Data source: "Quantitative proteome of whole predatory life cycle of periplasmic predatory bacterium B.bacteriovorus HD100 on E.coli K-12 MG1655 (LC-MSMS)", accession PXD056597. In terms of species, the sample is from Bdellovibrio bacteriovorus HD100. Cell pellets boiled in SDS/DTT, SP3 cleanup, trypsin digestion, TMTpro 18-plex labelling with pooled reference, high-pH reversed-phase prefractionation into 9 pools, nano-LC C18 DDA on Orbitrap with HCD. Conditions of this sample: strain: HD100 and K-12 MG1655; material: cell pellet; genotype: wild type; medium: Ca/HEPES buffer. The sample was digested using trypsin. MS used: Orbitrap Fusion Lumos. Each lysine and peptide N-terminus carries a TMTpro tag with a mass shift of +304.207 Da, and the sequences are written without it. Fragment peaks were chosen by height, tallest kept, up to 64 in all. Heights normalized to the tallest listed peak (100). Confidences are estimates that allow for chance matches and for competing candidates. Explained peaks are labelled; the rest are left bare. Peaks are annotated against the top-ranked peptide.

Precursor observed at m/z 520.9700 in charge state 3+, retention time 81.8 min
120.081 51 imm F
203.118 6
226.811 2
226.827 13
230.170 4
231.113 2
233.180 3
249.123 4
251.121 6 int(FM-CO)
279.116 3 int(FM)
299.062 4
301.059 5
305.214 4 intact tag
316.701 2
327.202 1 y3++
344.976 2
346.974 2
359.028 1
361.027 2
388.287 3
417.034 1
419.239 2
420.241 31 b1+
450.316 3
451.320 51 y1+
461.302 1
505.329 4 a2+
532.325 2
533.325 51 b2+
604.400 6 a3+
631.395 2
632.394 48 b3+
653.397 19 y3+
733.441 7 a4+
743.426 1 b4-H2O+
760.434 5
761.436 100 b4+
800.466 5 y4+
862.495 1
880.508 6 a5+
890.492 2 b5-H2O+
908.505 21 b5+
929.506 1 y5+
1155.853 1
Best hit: DLVEFMAK
Conf.: 99%
Formula: C59[13C]14H119N11[15N]4O19S
Calculated mass: 1559.8878 Da
Precursor error: +0.2 ppm
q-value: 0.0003
Protein's organism: Bdellovibrio bacteriovorus
Order not fixed by the main ion series: M6-A7